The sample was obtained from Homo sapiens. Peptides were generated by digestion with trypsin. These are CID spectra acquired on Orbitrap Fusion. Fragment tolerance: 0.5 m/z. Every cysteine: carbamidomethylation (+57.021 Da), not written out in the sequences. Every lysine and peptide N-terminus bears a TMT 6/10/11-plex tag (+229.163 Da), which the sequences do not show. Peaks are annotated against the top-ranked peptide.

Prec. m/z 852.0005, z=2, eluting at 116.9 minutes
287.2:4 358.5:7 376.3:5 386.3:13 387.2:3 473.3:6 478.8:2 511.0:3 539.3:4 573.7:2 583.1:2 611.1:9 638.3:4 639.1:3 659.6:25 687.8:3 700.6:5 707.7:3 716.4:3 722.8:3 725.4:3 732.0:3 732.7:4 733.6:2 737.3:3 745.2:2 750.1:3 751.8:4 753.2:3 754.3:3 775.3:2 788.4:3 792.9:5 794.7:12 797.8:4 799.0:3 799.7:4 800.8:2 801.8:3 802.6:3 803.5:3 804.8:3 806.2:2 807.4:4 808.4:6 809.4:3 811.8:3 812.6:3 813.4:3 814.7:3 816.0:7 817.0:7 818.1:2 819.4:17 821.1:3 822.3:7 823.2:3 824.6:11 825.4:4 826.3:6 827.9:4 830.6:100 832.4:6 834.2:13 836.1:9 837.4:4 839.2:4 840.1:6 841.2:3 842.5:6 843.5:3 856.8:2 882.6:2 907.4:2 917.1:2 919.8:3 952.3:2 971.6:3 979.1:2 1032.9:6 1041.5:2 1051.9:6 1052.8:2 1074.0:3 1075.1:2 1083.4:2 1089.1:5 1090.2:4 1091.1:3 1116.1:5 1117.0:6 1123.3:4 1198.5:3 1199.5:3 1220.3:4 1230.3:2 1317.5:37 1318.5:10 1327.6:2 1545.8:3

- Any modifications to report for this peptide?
  Modifications to report: none.

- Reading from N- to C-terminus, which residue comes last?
  Residue: lysine (K).

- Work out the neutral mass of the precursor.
  A neutral mass of 1701.986 Da follows from (m/z − 1.00728) × 2.

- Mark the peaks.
  376.3 -> y1, 386.3 -> b2, 387.2 -> b2 M+1, 539.3 -> y2, 611.1 -> y8++, 659.6 -> y9++, 725.4 -> y3, 826.3 -> y4, 1317.5 -> y9, 1318.5 -> y9 M+1, 1327.6 -> b10

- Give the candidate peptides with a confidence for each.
  1. GVPPPSITWYK (confidence 0.98)

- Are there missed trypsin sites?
  Count: 0.

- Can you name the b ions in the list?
  b2 and b10.